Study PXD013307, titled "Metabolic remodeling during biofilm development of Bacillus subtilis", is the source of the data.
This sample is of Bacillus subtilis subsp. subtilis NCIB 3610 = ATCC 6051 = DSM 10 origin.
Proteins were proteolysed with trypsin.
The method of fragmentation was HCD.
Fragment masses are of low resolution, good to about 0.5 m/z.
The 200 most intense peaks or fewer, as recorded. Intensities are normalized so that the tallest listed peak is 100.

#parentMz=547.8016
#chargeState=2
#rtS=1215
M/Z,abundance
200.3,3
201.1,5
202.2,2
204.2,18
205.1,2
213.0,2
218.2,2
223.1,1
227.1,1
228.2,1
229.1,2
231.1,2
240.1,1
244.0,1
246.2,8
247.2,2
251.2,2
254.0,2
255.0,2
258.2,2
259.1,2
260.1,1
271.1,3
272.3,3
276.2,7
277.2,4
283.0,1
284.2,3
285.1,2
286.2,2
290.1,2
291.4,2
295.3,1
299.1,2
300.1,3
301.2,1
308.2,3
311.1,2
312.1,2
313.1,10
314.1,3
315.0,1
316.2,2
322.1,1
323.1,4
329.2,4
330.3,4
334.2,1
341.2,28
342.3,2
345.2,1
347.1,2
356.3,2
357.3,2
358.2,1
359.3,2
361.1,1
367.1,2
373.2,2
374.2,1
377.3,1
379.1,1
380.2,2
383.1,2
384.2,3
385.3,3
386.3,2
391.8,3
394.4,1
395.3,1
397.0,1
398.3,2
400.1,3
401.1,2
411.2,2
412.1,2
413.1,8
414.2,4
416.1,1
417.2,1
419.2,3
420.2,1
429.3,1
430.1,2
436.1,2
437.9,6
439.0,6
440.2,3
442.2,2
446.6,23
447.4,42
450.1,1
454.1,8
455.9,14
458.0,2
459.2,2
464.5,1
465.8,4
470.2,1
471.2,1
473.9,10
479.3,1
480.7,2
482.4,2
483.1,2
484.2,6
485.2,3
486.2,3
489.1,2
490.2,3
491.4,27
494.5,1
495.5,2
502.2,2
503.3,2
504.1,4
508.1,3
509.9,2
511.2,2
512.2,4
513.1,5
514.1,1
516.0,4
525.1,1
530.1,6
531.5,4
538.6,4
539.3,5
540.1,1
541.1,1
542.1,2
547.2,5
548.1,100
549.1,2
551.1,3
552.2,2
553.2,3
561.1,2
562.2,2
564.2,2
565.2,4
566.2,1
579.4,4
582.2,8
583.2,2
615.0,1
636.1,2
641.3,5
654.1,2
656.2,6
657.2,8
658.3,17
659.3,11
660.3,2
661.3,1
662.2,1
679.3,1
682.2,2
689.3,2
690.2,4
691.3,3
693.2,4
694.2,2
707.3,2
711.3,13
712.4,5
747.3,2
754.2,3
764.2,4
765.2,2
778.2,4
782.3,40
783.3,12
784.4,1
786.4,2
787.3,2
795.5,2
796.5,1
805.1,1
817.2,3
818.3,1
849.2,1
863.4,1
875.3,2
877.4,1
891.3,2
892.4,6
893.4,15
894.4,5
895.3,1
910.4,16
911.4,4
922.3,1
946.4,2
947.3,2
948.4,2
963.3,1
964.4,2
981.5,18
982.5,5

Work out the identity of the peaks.
782.3: y7; 341.2: y3; 491.4: y9²⁺; 446.6: y8-H2O²⁺ or b8²⁺; 204.2: y2; 981.5: y9; 910.4: y8; 455.9: y8²⁺; 711.3: y6; 783.3: y7 M+1; 313.1: b3; 582.2: y5; 454.1: y4; 892.4: y8-H2O; 712.4: y6 M+1; 982.5: y9 M+1; 641.3: b6; 513.1: b5; 911.4: y8 M+1; 323.1: y3-H2O; 384.2: b4; 583.2: y5 M+1; 367.1: b4-NH3; 514.1: b5 M+1

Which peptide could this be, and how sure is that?
IAQAEQLHGK
Confidence: very high

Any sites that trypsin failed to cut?
No, none.

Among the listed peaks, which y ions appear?
y2, y3, y4, y5, y6, y7, y8 and y9.